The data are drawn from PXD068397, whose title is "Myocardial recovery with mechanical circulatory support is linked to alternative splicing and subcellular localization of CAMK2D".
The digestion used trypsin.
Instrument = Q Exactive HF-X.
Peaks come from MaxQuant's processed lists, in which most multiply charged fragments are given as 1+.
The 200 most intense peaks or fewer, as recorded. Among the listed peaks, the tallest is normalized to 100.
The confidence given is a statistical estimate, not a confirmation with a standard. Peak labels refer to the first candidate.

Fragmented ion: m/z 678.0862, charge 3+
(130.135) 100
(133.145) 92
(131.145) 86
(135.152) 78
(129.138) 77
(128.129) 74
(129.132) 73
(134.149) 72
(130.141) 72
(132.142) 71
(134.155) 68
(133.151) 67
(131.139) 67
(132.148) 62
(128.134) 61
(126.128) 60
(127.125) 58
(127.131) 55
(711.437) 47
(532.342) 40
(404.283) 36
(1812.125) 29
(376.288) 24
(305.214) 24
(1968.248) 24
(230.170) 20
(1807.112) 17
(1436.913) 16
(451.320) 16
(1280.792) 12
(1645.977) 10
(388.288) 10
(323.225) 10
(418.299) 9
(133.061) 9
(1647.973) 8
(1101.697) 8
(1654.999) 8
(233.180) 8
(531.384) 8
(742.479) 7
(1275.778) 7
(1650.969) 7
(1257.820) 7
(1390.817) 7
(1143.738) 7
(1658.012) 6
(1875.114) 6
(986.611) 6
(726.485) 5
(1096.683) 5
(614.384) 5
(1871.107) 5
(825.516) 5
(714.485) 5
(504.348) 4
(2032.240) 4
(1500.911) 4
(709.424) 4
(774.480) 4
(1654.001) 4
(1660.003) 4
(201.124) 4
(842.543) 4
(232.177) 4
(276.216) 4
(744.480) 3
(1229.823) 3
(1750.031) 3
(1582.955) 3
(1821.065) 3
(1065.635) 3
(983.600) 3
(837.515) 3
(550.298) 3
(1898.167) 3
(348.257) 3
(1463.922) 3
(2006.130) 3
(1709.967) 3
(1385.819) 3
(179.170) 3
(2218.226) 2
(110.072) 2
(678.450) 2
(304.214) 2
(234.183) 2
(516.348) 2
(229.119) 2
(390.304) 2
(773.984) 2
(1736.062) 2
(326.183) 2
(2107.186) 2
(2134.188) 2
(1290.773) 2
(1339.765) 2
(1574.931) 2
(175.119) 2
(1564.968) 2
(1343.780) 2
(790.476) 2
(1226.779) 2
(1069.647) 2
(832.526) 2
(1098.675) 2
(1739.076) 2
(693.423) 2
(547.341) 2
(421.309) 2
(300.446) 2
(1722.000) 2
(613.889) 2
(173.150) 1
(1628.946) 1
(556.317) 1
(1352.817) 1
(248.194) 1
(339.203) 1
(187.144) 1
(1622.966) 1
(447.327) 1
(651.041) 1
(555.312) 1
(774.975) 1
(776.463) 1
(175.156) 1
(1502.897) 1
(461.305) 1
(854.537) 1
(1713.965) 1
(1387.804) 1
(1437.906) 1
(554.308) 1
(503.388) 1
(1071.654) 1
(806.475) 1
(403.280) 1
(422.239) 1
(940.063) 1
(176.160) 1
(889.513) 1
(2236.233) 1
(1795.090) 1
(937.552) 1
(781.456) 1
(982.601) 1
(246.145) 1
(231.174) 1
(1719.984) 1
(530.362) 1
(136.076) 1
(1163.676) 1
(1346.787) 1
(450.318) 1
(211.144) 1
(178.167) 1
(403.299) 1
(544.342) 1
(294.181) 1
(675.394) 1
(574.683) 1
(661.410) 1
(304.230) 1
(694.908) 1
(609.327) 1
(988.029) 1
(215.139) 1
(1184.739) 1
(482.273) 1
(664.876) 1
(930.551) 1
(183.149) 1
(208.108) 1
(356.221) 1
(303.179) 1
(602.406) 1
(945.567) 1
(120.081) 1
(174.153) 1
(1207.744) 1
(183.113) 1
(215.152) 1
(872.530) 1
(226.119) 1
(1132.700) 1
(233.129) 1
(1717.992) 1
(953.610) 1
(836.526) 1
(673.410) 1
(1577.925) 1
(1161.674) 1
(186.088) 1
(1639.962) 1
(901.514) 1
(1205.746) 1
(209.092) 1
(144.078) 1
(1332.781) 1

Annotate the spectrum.
y1+ at 451.320, y2+ at 614.384, y3+ at 711.437, y3++ at 356.221, y4+ at 1143.738, y5+ at 1290.773, y7+ at 1500.911, b1+ at 404.283, b2+ at 532.342, b4+ at 742.479, b5+ at 889.513, b6++ at 661.410, y3-H2O+ at 693.423, y5-CH4SO+ at 1226.779, y7-CH4SO+ at 1436.913, y8-CH4SO+ at 1564.968, y8-NH3++ at 806.475, b5-CH4SO+ at 825.516, b6-CH4SO+ at 1257.820, a1+ at 376.288, a2+ at 504.348, a4+ at 714.485, prec+ at 2032.240, QPL internal at 339.203, imm Y at 136.076, whole tag at 305.214, reporter ion at 126.128, reporter ion at 127.125, reporter ion at 127.131, reporter ion at 128.129, reporter ion at 128.134, reporter ion at 129.132, reporter ion at 129.138, reporter ion at 130.135, reporter ion at 130.141, reporter ion at 131.139, reporter ion at 131.145, reporter ion at 132.142, reporter ion at 132.148, reporter ion at 133.145, reporter ion at 133.151, reporter ion at 134.149, reporter ion at 134.155, reporter ion at 135.152, y7-CH4SO+ 13C at 1437.906

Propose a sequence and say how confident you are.
1. [TMTpro]-VQPLM[Oxidation]K[TMTpro]PYK[TMTpro], 99%